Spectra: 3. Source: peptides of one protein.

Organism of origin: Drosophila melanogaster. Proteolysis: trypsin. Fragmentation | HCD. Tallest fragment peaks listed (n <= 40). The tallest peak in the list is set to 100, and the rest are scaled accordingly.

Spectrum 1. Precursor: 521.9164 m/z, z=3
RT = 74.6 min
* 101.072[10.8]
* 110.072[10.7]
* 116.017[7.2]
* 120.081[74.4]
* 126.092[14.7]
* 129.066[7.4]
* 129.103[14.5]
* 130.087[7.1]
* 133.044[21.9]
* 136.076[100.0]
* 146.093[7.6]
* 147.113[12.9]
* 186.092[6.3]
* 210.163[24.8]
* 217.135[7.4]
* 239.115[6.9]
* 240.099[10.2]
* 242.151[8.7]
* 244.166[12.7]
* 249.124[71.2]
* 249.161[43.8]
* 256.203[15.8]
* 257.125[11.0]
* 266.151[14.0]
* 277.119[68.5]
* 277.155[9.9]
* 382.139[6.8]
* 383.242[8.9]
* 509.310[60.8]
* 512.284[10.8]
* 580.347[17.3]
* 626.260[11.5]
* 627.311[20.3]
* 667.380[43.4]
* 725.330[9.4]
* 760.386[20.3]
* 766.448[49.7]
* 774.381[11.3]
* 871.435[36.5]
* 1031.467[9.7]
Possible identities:
1. YLQQC(+57.02)PFDEHVK [0.99]
Assigned peaks:
136.076,imm. Y
120.081,imm. F
249.161,a2
871.435,y7
133.044,imm. C(cam)
627.311,y5
129.103,y1-H2O
147.113,y1
626.260,int(PFDEH)
774.381,y6
101.072,imm. Q
512.284,y4
110.072,imm. H
277.155,b2
1031.467,y8
725.330,int(PFDEHV)
383.242,y3
130.087,y1-NH3
382.139,int(DEH)

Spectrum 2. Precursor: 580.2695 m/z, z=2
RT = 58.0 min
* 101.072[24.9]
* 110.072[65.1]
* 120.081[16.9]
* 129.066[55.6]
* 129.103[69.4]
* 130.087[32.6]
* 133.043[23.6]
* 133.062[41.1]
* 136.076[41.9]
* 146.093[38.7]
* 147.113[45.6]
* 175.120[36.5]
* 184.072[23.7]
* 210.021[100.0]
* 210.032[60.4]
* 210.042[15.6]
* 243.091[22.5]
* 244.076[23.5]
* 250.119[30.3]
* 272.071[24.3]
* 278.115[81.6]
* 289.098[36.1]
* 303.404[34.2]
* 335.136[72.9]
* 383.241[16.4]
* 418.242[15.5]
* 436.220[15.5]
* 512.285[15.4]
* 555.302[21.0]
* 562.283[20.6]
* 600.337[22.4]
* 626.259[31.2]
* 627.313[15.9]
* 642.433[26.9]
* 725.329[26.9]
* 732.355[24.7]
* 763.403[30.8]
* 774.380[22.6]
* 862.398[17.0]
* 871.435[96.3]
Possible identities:
1. QC(+57.02)PFDEHVK [0.90]
Assigned peaks:
871.435,y7
129.103,y1-H2O
110.072,imm. H
147.113,y1
289.098,b2
130.087,y1-NH3
626.259,int(PFDEH)
725.329,int(PFDEHV)
101.072,a1
272.071,b2-NH3
133.043,imm. C(cam)
774.380,y6
120.081,imm. F
383.241,y3
627.313,y5
436.220,y7++
512.285,y4

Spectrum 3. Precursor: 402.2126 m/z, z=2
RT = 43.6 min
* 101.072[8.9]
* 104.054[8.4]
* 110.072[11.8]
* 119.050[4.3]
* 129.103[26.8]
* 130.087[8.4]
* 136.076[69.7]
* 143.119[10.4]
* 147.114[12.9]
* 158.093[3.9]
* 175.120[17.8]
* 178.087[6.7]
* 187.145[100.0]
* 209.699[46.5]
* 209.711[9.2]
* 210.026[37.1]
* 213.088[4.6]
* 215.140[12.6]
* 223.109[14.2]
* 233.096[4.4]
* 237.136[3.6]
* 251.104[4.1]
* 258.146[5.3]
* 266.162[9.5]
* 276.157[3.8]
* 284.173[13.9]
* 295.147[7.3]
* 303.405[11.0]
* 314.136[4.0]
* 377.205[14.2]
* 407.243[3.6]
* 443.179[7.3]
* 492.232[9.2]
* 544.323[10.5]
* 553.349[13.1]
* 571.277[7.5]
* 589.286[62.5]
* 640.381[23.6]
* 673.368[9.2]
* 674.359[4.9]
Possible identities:
1. TLPDTEK [0.99]
Assigned peaks:
187.145,a2
589.286,y5
129.103,y1-H2O
377.205,y3
147.114,y1
215.140,b2
492.232,y4
130.087,y1-NH3
571.277,y5-H2O
295.147,y5++
443.179,int(PDTE)
258.146,y2-H2O
314.136,int(PDT)
276.157,y2

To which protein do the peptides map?
Albumin (ALB, P02769, Bos taurus).

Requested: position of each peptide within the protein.
YLQQCPFDEHVK (54-65), QCPFDEHVK (57-65), TLPDTEK (538-544).

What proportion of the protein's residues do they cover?
Together they cover 19 out of 607 residues (3%).